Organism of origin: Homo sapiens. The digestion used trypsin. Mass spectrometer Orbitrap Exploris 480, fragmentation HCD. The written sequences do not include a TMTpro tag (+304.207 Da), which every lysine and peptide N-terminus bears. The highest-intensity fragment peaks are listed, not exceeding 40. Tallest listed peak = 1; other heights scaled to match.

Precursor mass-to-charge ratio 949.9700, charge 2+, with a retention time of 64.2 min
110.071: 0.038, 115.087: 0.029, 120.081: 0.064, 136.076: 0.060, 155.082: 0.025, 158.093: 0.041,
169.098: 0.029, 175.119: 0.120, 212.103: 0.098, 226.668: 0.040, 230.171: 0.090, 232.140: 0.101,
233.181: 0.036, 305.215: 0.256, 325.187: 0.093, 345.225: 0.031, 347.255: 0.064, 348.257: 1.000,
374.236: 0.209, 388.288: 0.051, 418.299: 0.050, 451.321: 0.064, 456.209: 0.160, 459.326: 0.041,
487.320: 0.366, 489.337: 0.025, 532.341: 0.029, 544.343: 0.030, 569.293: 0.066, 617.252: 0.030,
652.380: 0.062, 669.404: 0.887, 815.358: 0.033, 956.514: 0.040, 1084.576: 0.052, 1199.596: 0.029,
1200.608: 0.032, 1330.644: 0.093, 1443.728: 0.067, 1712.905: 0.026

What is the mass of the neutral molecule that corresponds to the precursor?
1897.925 Da, from (m/z − 1.00728) × 2.

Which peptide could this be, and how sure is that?
C(+47.98)LMDQATDPNILGR [90%]

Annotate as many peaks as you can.
669.404 y6; 305.215 intact tag; 456.209 b1; 175.119 y1; 232.140 y2; 325.187 int PNI; 1330.644 y12; 1443.728 y13; 569.293 b2; 652.380 y6-NH3; 1084.576 y10; 158.093 y1-NH3; 956.514 y9; 815.358 b4; 1200.608 y11 isotope; 345.225 y3; 1199.596 y11

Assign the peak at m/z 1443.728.
Peak m/z 1443.728 -> y13: the last 13 residues (LMDQATDPNILGR), charge 1+.

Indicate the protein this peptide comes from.
DNA-dependent protein kinase catalytic subunit (PRKDC, P78527), residues 4106 to 4119.

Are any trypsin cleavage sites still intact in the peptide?
There are none.

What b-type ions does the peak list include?
b1, b2 and b4.